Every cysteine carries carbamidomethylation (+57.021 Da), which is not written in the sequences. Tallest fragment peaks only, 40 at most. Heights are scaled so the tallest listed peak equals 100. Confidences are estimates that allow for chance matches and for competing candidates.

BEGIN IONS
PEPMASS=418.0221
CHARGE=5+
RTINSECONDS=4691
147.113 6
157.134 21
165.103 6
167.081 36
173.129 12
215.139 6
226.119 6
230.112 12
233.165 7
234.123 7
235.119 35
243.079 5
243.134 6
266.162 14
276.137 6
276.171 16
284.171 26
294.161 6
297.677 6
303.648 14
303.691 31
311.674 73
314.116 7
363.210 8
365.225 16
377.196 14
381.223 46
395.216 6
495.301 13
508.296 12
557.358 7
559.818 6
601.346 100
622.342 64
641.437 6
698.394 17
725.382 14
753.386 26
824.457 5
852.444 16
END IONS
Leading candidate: RHTLNMVFQNFGLFPHK [near certain, 99%]
Modifications: none
Formula: C97H144N28O22S
Monoisotopic mass: 2085.0731 Da
Error: +0.5 ppm
Bonds covered: 9 of 16
Order not shown by the fragments: R1-T3, F8-F11, G12-F14
Assignments: 147.113 = y1, 215.139 = internal TL, 235.119 = internal PH, 266.162 = y2-H2O, 284.171 = y2, 311.674 = b5 2+, 363.210 = y3-H2O, 377.196 = b6 2+, 381.223 = y3, 395.216 = b3, 508.296 = b4, 622.342 = b5, 698.394 = y6, 725.382 = a6, 753.386 = b6, 824.457 = a7, 852.444 = b7

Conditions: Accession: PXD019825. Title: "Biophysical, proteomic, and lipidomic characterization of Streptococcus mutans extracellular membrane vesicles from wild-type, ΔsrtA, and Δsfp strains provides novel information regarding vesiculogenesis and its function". In terms of species, the sample is from Streptococcus mutans serotype C. Sample details: material: cytoplasmic membrane; medium: Terleckyj defined medium; genotype: wild type. Enzyme used for proteolysis: trypsin. MS used: Q Exactive HF.